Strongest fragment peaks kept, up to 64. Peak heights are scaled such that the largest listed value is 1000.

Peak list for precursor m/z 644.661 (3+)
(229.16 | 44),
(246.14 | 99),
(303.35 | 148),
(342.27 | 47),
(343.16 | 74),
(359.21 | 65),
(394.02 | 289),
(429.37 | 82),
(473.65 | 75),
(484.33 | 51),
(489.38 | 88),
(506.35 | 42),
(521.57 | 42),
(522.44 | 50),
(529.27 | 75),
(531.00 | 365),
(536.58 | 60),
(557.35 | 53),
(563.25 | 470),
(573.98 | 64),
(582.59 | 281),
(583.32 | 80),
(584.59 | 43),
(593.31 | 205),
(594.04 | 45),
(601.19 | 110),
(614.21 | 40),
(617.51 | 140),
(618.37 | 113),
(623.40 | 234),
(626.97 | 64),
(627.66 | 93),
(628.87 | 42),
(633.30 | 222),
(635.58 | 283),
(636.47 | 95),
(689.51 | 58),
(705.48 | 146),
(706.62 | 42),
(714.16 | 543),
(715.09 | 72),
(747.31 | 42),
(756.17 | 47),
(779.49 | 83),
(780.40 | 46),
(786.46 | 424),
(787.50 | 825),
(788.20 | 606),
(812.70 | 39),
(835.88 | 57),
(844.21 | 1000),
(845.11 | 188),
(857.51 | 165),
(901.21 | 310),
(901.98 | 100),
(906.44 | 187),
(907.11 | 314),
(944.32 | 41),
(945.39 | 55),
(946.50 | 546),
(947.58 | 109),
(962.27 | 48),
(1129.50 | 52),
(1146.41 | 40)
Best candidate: MNIM[Oxidation]QLNTLAPAEGEKR
Est. probability: 99%
Elemental formula: C80H138N24O27S2
Monoisotopic mass: 1930.9605 Da
Bonds covered: 11 of 16
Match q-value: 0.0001
Residues whose order the peaks leave open: Q5-L6, T8-L9, A12-E13, G14-E15, K16-R17
Fragment assignments: 303.35 y2+, 489.38 y4+, 689.51 y6+, 786.46 y7+, 394.02 y7++, 857.51 y8+, 429.37 y8++, 536.58 y10++, 593.31 y11++, 714.16 y13++, 787.50 y14++, 844.21 y15++, 563.25 y15+++, 901.21 y16++, 246.14 b2+, 359.21 b3+, 506.35 b4+, 747.31 b6+, 1146.41 b10+, 573.98 b10++, 229.16 b2-NH3+, 342.27 b3-NH3+, 529.27 b9-H2O++, 601.19 y16+++ or y5-NH3+

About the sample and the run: Organisms in this study: Bathymodiolus thermophilus and Bathymodiolus azoricus. Protease used: trypsin. Fragments were measured at unit resolution, so match them within 0.5 m/z.